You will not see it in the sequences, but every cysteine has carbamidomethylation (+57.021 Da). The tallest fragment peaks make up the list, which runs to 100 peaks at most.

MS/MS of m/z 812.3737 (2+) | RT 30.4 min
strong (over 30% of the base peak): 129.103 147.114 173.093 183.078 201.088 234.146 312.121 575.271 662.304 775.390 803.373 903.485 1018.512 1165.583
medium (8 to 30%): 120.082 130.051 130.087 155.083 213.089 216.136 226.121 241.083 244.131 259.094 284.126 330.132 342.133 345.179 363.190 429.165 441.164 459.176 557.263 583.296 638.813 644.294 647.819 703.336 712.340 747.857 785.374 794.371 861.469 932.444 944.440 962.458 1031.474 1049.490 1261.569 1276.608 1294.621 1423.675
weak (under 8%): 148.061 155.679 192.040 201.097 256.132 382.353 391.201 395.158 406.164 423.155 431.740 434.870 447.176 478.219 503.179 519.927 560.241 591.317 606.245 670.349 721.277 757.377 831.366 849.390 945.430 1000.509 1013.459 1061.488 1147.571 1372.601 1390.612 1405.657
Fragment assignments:
- immonium F, 120.082
- y1-H2O, 129.103
- y1-NH3, 130.087
- y1, 147.114
- a2, 173.093
- b2-H2O, 183.078
- b2, 201.088
- PD internal, 213.089
- y2-H2O, 216.136
- y2, 234.146
- EE-H2O internal, 241.083
- DK internal, 244.131
- EE internal, 259.094
- b3-H2O, 312.121
- b3, 330.132
- PDE internal, 342.133
- y3-H2O, 345.179
- y3, 363.190
- FDK internal, 391.201
- EEF internal, 406.164
- SPDE internal, 429.165
- b4-H2O, 441.164
- b4, 459.176
- y4, 478.219
- y5-H2O, 557.263
- y5, 575.271
- y10^2+, 583.296
- b5, 606.245
- y11-H2O^2+, 638.813
- y6-H2O, 644.294
- y11^2+, 647.819
- y6, 662.304
- y12-H2O^2+, 703.336
- y12^2+, 712.340
- b6, 721.277
- y13^2+, 747.857
- y7-H2O, 757.377
- y7, 775.390
- prec-H2O^2+, 803.373
- b7-H2O, 831.366
- y8, 903.485
- b8-H2O, 944.440
- b8-NH3, 945.430
- b8, 962.458
- y9-H2O, 1000.509
- y9, 1018.512
- b9-H2O, 1031.474
- b9, 1049.490
- y10-H2O, 1147.571
- y10, 1165.583
- b11, 1261.569
- y11-H2O, 1276.608
- y11, 1294.621
- b12-H2O, 1372.601
- b12, 1390.612
- y12-H2O, 1405.657
- y12, 1423.675
Peptide: EAEEFDKLSPDESK - 0.99
PTMs: none
Matched intensity: 88%
Cleavages seen: 13 of 13
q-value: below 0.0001
Source protein: Reticulocalbin-3 (LOC113501104, A0A7E5WB83)
Location: 71-84
Observed mass: 1622.733 Da
Order not shown by the fragments: none

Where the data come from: The sample was prepared from Trichoplusia ni. Experimental condition: strain: High Five cells; material: purified recombinant human UBR4/KCMF1/CALM1 complex with copurified insect proteins; extract: HisTrap affinity and size-exclusion purification. Digestion protease: trypsin. MS2 spectra: HCD, acquired on Orbitrap Exploris 480.